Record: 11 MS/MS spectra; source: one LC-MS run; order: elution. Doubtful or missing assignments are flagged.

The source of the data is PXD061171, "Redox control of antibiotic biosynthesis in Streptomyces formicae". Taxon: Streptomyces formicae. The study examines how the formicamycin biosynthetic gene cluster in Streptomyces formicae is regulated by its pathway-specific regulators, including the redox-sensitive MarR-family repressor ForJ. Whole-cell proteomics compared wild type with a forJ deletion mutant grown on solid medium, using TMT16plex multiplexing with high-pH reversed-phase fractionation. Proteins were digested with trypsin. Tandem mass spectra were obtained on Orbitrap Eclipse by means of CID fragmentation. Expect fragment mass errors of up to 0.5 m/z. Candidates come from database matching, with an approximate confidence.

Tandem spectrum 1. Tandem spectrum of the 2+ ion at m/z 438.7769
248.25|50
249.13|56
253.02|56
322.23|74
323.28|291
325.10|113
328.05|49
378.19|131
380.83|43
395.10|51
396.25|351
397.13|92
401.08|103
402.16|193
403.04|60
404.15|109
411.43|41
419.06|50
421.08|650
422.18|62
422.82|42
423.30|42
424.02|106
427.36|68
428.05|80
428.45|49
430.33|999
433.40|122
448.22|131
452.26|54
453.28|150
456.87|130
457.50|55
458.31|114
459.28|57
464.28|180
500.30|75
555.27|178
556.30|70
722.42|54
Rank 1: unassigned

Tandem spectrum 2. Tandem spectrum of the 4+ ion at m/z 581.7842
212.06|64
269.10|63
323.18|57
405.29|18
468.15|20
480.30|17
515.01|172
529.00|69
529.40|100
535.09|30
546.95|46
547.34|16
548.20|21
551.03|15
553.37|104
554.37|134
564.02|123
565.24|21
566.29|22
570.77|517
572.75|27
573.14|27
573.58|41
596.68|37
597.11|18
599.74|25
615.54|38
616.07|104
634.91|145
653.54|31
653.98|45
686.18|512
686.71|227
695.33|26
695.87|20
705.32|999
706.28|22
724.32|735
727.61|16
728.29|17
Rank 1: no reliable match

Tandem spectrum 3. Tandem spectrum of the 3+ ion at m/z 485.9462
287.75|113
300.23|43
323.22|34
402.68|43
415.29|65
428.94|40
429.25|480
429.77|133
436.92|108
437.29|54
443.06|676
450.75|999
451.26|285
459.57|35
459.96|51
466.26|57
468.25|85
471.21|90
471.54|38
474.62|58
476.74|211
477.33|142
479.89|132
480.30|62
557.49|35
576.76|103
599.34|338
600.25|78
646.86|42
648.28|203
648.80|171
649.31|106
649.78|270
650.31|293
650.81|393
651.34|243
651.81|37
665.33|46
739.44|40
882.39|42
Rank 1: unknown

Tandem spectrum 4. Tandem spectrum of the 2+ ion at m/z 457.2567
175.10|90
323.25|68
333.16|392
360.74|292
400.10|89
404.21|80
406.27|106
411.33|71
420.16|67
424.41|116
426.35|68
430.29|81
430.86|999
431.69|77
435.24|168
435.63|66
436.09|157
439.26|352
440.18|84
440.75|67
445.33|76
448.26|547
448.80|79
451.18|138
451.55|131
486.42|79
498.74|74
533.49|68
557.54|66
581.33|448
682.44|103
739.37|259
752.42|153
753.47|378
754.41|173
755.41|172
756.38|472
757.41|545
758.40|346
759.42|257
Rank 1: unknown

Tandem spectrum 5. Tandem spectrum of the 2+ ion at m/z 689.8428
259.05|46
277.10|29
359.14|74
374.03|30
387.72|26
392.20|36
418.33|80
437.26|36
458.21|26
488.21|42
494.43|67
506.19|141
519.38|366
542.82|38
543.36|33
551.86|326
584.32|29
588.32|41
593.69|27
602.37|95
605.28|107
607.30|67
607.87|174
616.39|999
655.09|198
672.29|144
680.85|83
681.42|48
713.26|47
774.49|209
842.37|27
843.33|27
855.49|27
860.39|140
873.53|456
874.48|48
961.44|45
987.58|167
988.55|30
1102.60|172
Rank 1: unidentified

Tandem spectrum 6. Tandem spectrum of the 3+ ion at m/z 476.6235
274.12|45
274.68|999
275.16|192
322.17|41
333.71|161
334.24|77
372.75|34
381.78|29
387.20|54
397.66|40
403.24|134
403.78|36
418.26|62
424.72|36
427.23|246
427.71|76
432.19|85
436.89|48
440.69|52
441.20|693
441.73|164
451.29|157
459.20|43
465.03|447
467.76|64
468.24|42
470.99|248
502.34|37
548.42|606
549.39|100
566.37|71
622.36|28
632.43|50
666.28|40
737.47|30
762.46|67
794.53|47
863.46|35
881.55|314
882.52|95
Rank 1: no peptide assigned

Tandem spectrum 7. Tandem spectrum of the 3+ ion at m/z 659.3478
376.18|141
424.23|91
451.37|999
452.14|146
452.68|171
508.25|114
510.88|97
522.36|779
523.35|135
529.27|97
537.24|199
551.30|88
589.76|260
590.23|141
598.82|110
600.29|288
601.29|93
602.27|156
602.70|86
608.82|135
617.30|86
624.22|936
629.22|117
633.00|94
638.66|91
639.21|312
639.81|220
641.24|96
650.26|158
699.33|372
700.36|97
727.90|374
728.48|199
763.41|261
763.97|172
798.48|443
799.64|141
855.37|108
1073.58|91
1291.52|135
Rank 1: not identified

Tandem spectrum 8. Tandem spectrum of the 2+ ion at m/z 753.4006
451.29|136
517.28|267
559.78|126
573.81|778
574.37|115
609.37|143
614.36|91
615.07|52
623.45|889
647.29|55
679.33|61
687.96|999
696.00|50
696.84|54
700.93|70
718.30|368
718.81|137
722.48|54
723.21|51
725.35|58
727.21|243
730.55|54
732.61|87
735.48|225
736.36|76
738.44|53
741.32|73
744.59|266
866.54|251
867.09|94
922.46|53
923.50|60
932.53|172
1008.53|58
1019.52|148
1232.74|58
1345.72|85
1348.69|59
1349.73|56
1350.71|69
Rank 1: unassigned

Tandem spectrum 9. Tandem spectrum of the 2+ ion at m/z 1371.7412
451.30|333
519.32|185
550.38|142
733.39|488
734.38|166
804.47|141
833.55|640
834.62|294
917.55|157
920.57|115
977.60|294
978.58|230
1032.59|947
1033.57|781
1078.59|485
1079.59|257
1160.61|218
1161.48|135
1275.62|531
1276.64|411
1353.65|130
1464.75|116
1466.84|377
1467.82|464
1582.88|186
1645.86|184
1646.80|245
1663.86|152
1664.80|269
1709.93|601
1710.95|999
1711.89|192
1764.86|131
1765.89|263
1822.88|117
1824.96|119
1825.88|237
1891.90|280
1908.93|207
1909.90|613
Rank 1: no reliable match

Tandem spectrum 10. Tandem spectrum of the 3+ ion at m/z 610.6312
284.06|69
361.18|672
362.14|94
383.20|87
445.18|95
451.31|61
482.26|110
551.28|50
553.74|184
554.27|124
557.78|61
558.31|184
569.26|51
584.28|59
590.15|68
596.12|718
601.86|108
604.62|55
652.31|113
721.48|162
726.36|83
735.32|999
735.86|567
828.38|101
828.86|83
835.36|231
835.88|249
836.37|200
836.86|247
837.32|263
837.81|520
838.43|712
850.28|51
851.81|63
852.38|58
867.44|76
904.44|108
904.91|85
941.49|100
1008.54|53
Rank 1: no reliable match

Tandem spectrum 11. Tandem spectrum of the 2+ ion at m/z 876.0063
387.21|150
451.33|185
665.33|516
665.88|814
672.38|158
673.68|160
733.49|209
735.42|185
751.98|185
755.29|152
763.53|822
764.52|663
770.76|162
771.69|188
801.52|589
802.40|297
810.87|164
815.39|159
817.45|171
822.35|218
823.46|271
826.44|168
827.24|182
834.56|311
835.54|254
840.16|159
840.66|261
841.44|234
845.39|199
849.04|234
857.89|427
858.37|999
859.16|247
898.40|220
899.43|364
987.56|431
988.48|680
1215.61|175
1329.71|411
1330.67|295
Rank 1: no peptide assigned